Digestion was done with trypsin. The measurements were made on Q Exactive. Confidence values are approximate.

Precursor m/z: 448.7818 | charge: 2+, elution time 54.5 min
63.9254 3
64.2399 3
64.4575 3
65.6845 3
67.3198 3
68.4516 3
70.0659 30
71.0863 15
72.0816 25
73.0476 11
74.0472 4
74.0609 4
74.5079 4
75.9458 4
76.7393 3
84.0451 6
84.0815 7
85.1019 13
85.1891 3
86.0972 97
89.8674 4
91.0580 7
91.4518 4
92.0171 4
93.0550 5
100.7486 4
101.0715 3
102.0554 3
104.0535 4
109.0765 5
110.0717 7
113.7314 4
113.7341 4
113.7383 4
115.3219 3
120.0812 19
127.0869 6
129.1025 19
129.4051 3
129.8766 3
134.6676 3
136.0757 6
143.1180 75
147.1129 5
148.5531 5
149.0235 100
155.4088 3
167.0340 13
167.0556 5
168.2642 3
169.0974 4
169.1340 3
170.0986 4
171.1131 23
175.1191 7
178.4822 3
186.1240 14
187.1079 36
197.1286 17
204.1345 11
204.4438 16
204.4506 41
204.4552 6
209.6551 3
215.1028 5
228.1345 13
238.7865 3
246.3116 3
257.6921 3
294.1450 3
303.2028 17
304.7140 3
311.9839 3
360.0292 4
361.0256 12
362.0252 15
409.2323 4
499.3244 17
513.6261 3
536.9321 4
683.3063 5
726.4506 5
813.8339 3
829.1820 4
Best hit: GILNPVVGK, 0.95
Modified residues: none | Formula: C41H73N11O11 | Share of listed intensity explained: 43% | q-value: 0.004 | Measured neutral mass: 895.549 Da
Fragment matches: immonium L/I (86.0972), a2 (143.1180), y2-NH3 (187.1079), immonium P (70.0659), immonium V (72.0816), b2 (171.1131), y1-H2O (129.1025), y5 (499.3244), y3 (303.2028), y2-H2O (186.1240), y2 (204.1345), immonium K-NH3 (84.0815), y1 (147.1129), y7 (726.4506)